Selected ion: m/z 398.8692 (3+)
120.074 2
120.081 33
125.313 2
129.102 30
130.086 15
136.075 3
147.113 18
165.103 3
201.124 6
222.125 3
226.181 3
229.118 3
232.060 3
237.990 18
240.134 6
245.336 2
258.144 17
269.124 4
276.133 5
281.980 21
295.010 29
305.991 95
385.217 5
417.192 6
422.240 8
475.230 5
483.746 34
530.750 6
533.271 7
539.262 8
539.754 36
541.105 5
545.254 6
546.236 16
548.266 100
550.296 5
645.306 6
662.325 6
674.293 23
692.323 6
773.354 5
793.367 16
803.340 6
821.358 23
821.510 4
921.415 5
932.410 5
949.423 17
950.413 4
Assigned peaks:
y1: 147.113
y3: 422.240
y4: 550.296
y7^2: 483.746
y8^2: 548.266
b2: 229.118
b3: 385.217
b5: 645.306
b6: 773.354
y1-H2O: 129.102
y1-NH3: 130.086
y2-NH3: 258.144
y4-NH3: 533.271
y5-NH3: 662.325
y6-NH3: 793.367
y7-NH3^2: 475.230
y8-H2O^2: 539.262
y8-NH3^2: 539.754
a2: 201.124
int QF: 276.133
int ERM: 417.192
int ERME: 546.236
F immonium: 120.081
Top candidate: VERMEQFQK - 99%
Formula: C51H83N15O16S; Precursor error: -0.4 ppm; Share of listed intensity explained: 56%; Backbone bonds with an ion: 6 of 8; Organism: Homo sapiens; Observed mass: 1193.586 Da

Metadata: In terms of species, the sample is from Homo sapiens. Peptides were generated by digestion with trypsin. Precursors were fragmented using HCD.